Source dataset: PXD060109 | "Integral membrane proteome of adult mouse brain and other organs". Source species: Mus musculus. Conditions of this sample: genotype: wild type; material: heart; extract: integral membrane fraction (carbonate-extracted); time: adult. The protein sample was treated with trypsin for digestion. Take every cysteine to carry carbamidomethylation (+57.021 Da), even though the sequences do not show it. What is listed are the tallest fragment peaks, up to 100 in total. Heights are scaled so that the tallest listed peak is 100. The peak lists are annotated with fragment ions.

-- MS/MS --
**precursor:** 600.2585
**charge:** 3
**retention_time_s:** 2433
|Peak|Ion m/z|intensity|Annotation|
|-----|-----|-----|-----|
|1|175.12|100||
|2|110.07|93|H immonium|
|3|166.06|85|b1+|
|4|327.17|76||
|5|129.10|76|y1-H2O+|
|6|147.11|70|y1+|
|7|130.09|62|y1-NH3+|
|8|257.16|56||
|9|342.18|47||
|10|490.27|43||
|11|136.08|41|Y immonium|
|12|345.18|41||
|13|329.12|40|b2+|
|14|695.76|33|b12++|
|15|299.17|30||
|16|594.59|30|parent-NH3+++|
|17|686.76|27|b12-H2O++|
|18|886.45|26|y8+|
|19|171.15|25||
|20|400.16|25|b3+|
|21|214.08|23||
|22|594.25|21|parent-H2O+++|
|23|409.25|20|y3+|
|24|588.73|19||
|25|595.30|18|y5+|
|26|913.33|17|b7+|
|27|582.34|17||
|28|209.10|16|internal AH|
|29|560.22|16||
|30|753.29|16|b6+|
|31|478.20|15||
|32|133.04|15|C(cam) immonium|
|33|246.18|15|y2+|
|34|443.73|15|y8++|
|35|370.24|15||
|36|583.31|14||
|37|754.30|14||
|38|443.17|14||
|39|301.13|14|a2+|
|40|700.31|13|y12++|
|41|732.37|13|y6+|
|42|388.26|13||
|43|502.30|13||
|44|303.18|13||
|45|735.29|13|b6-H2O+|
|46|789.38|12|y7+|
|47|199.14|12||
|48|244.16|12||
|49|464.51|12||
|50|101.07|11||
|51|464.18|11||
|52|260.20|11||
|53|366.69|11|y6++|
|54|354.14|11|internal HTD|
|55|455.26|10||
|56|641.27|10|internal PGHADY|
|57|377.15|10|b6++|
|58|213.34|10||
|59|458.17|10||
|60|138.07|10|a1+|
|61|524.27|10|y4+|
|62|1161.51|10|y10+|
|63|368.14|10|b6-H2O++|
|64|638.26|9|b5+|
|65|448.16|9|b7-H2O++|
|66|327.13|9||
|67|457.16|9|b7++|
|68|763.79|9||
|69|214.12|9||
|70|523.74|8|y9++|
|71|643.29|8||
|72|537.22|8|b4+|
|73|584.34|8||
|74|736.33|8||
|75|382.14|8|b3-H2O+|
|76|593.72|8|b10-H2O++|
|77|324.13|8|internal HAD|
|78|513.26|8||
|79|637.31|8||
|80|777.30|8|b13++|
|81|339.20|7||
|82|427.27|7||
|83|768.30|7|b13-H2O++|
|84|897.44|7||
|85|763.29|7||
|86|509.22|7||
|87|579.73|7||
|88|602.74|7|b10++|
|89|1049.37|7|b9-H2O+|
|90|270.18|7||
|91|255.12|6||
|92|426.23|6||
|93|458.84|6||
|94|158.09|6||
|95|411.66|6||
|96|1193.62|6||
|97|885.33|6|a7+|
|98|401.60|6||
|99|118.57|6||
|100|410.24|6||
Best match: [Formyl]-HYAHTDCPGHADYVK [0.85]
Modified residues: formylation on the N-terminus; Theoretical neutral mass: 1797.7529 Da; Explained intensity: 54%; Backbone bonds with an ion: 14 of 14; Organism: Mus musculus; Neutral mass: 1797.754 Da; Residues whose order the peaks leave open: none